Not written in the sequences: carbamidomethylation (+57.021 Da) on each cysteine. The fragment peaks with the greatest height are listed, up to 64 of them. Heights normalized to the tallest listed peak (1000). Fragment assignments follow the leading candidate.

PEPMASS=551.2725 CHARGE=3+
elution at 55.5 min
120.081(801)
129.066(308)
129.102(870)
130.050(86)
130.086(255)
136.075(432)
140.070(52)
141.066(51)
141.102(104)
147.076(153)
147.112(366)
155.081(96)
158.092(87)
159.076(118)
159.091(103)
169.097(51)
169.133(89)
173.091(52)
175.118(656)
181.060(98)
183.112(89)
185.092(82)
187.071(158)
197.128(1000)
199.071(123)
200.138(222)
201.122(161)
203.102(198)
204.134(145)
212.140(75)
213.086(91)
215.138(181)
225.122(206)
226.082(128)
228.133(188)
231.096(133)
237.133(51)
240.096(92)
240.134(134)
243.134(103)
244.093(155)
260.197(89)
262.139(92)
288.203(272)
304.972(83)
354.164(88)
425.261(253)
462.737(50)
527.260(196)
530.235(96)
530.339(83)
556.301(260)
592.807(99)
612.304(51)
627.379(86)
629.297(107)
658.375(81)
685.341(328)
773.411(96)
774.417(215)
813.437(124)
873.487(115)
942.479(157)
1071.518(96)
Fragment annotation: y1+ +R (175.12) | y2+ +L (288.20) | y3+ +H (425.26) | y4+ +M (556.30) | y5+ +E (685.34) | y6+ +K (813.44) | y7+ +E (942.48) | y8+ +E (1071.52) | y9++ +L (592.81) | b2+ +[Gln->pyro-Glu]-QI (225.12) | b3+ +E (354.16) | y1-NH3+ (158.09) | y7-H2O++ (462.74) | y8-H2O++ (527.26) | a2+ (197.13)
Rank 1: [Gln->pyro-Glu]-QIENLEEKEMHLR [99%]
Modifications: cyclisation to pyroglutamate on the N-terminus; Calculated mass: 1650.8036 Da; Precursor mass error: -4.8 ppm; Explained intensity: 33%; Cleavages seen: 11 of 12; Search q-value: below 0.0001; From protein: Synaptonemal complex protein 1 (Sycp1, Q62209); Position in protein: 558-570; Taxon: Mus musculus; Neutral mass: 1650.796 Da; Order not fixed by the main ion series: Q1-I2

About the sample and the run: Organism of origin: Mus musculus. Sample conditions: material: male germ cells; fraction: fraction 1. Enzyme: trypsin. MS instrument: Q Exactive HF | fragmentation: HCD.